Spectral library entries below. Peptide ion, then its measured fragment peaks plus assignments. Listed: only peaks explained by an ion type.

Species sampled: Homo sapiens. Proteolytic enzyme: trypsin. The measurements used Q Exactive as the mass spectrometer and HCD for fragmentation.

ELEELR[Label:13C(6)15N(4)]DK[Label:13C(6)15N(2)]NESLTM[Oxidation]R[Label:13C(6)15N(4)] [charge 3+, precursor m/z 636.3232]
102.055(52.3) a1
185.127(21.8) y1
215.139(100.0) a2
225.123(20.3) b2-H2O
243.134(15.3) b2
354.165(7.8) b3-H2O
369.210(12.0) y3-CH4SO
418.251(6.0) internal-R[Label:13C(6)15N(4)]DK[Label:13C(6)15N(2)]
433.209(9.8) y3
482.295(14.1) y4-CH4SO
546.292(7.6) y4
564.290(7.6) b9-H2O²⁺
569.328(30.2) y5-CH4SO
573.298(8.6) b9²⁺
633.325(17.3) y5
671.875(17.3) y11-CH4SO²⁺
698.369(19.8) y6-CH4SO
703.870(7.4) y11²⁺
736.393(18.5) y12-CH4SO²⁺
762.374(10.8) y6
768.392(11.9) y12²⁺
800.914(56.3) y13-CH4SO²⁺
812.407(10.7) y7-CH4SO
823.907(6.7) y13-H2O²⁺
832.914(22.6) y13²⁺
877.428(9.3) b7-H2O
895.433(6.5) b7
1013.529(9.1) b8-H2O
How sure: near certain, 99%

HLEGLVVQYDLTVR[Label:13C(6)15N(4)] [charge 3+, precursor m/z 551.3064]
101.071(35.8) immonium Q
102.055(7.1) immonium E
110.071(51.6) immonium H
136.076(59.5) immonium Y
173.128(10.8) internal-TV-CO
185.127(53.5) y1
201.123(11.3) internal-TV
223.155(23.7) a2
228.134(22.0) internal-VQ
251.150(42.7) b2
284.196(11.6) y2
300.154(6.9) internal-LEG
362.182(15.0) b3-H2O
380.192(9.1) b3
385.242(27.2) y3
437.214(24.5) b4
443.736(17.0) y7-H2O²⁺
498.327(77.1) y4
613.353(59.2) y5
621.371(26.5) a6
649.365(100.0) b6
748.433(14.9) b7
776.416(84.9) y6
886.468(8.3) y7-H2O
887.450(33.7) y7-NH3
904.474(44.1) y7
1003.547(11.9) y8
How sure: near certain, 98%

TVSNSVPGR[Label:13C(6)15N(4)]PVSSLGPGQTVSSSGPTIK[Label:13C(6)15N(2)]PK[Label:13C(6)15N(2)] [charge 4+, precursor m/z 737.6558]
101.071(11.8) immonium Q
127.086(2.3) internal-PG-CO
137.116(12.3) y1-H2O
155.081(3.3) internal-PG
155.128(2.6) y1
159.112(3.4) internal-VS-CO
173.128(100.0) a2
187.107(2.4) internal-VS
201.123(25.4) b2
202.082(10.8) internal-SN
212.103(2.2) internal-GPG
234.168(3.2) y2-H2O
252.179(13.1) y2
270.145(2.2) b3-H2O
271.103(16.6) internal-SNS-H2O
283.139(8.0) internal-PGQ
288.154(3.8) b3
289.113(9.2) internal-SNS
321.189(2.6) internal-PGR[Label:13C(6)15N(4)]
340.162(3.9) internal-GPGQ
343.158(3.5) internal-SGPT
384.185(2.7) b4-H2O
388.287(9.0) y3
489.236(2.3) b5
609.356(6.5) y12²⁺
699.469(3.4) y6
750.420(3.3) y15²⁺
756.494(5.1) y7
778.929(2.2) y16²⁺
787.439(4.4) y24³⁺
843.530(4.4) y8
930.559(6.3) y9
1017.588(21.9) y10
1116.659(7.5) y11
1163.636(2.2) a12
1180.662(8.6) y24²⁺
1191.641(3.7) b12
1217.705(7.7) y12
How sure: near certain, 99%

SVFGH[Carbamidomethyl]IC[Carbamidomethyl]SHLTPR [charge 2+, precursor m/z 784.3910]
110.072(18.8) immonium H
120.081(79.8) immonium F
159.113(72.0) a2
175.118(28.1) y1
187.108(35.5) b2
224.114(17.4) internal-GH[Carbamidomethyl]-CO
252.110(33.5) internal-GH[Carbamidomethyl]
255.145(32.9) y2-NH3
272.171(53.7) y2
280.178(19.4) internal-H[Carbamidomethyl]I-CO
308.169(17.0) internal-H[Carbamidomethyl]I
373.221(31.4) y3
399.177(32.1) internal-FGH[Carbamidomethyl]
486.302(16.7) y4
512.259(6.3) internal-FGH[Carbamidomethyl]I
557.281(55.3) a5
585.278(58.5) b5
589.297(49.6) y9²⁺
617.808(36.2) y10²⁺
623.359(13.7) y5
691.339(49.6) y11²⁺
698.358(20.6) b6
710.394(25.9) y6
775.376(18.3) parent-H2O²⁺
870.423(100.0) y7
983.505(92.1) y8
1082.479(13.9) b9
1234.613(20.3) y10
1381.675(10.3) y11
How sure: very likely, 90%

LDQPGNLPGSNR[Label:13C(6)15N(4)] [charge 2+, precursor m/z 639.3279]
101.071(61.5) immonium Q
127.087(3.0) internal-PG-CO
155.081(7.7) internal-PG
172.071(3.8) internal-GN
185.127(9.8) y1
201.123(18.4) a2
229.118(20.4) b2
244.092(8.5) internal-DQ
269.124(24.7) internal-PGN
299.170(2.7) y2
329.183(2.6) a3
357.177(10.0) b3
382.207(11.4) internal-PGNL
386.204(3.8) y3
443.222(7.6) y4
452.729(4.1) y9-NH3²⁺
461.241(10.9) y9²⁺
493.239(6.4) b5-H2O
516.266(23.7) y10-H2O²⁺
523.249(2.9) y5-NH3
540.275(98.6) y5
653.359(13.2) y6
767.401(7.2) y7
807.398(2.9) y8-NH3
824.422(17.6) y8
921.475(100.0) y9
1032.508(6.1) y10-NH3
1049.540(3.6) y10
How sure: near certain, 99%